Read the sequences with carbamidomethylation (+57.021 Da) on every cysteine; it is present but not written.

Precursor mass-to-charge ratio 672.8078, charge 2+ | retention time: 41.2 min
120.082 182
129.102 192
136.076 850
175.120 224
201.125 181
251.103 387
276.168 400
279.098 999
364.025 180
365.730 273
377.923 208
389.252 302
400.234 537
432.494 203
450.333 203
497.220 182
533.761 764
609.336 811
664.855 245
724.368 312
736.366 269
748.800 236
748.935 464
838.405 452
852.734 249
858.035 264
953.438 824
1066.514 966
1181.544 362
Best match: YDLDNDGYITR (prob. 99%)
Monoisotopic mass: 1343.5994 Da
Intensity explained: 65%
Bonds covered: 9 of 10
Organism: Homo sapiens
Neutral mass: 1343.601 Da
Order not shown by the fragments: G7-Y8
Fragment annotation: imm. Y at 136.08; y1 at 175.12; a2 at 251.10; y2 at 276.17; b2 at 279.10; y3 at 389.25; y9++ at 533.76; y5 at 609.34; y6 at 724.37; y7 at 838.41; y8 at 953.44; y9 at 1066.51; y10 at 1181.54

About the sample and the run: Sample organism: Homo sapiens. Note that fragmentation was by HCD.